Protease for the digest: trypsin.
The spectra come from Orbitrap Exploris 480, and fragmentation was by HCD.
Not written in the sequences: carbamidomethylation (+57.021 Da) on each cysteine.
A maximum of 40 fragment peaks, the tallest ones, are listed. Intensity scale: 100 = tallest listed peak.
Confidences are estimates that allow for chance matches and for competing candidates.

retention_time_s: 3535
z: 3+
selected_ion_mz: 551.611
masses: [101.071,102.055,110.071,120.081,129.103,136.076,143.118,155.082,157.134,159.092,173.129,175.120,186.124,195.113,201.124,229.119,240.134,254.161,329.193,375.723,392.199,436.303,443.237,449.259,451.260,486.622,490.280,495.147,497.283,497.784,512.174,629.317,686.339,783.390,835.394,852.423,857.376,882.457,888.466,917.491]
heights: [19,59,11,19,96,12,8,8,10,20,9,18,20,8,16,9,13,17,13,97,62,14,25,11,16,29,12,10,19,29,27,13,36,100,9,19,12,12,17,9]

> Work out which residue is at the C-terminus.
The residue is arginine (R).

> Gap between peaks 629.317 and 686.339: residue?
Here the gap is 57.022, a match for glycine (G) with its residue mass of 57.021.

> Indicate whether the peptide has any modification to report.
None.

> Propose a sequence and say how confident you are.
EGNNDLKVPGWNGPR, 99%

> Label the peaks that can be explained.
a1	102.055
internal PG	155.082
W immonium	159.092
y1	175.120
internal DL-CO	201.124
internal DL	229.119
y2-H2O	254.161
y3	329.193
y7^2	392.199
y4	443.237
b5-H2O	512.174
y5	629.317
y6	686.339
y7	783.390
b8-H2O	852.423
y8	882.457

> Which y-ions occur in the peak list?
y1, y3, y4, y5, y6, y7 and y8.

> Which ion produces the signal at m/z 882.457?
At m/z 882.457 the ion is y8, which denotes the last 8 residues (VPGWNGPR), charge 1+.

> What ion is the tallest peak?
Ion y7 is the peak at m/z 783.390: the last 7 residues (PGWNGPR), charge 1+.